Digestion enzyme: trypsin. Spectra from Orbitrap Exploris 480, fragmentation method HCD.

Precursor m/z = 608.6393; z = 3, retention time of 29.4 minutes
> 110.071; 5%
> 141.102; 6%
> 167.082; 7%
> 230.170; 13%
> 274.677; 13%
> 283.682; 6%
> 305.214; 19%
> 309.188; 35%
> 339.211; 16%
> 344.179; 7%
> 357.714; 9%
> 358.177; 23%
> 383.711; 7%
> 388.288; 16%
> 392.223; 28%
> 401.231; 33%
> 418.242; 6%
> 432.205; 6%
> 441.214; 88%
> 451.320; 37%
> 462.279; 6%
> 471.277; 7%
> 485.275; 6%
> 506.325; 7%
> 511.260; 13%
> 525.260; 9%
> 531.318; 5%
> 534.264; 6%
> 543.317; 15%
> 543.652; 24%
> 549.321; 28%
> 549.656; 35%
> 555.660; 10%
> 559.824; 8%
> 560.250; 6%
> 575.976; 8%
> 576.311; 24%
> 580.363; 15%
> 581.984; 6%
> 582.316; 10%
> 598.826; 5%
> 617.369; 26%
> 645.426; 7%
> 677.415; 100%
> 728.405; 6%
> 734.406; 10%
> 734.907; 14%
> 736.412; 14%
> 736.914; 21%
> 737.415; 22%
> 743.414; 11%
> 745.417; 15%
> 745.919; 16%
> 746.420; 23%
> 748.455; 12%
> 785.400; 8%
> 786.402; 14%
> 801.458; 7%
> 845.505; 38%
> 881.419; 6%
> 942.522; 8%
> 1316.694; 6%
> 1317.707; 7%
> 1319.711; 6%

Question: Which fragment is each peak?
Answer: 677.415 [y3+] | 441.214 [b5-H3PO4++] | 845.505 [y5+] | 451.320 [y1+] | 309.188 [b3-H3PO4++] | 617.369 [b3-H3PO4+] | 358.177 [b3++] | 305.214 [cleaved tag] | 339.211 [y3++] | 580.363 [y2+] | 274.677 [b2++] | 748.455 [y4+] | 357.714 [b4-H3PO4++] | 525.260 [b7-H3PO4++] | 575.976 [parent-H3PO4+++] | 881.419 [b5-H3PO4+] | 531.318 [b2-NH3+]

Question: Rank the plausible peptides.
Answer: (+304.21)-SRS(+79.97)PS(+79.97)PAPEK(+304.21)
P(correct): 99%

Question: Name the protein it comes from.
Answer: Serine/arginine repetitive matrix protein 1 (SRRM1, Q8IYB3), residues 207 to 216.

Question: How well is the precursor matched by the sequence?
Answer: Calc. m/z 608.6365, error +4.6 ppm.

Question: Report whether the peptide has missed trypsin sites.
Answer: Missed cleavages: 1; C-terminal to R2.

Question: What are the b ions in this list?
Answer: b2 and b3.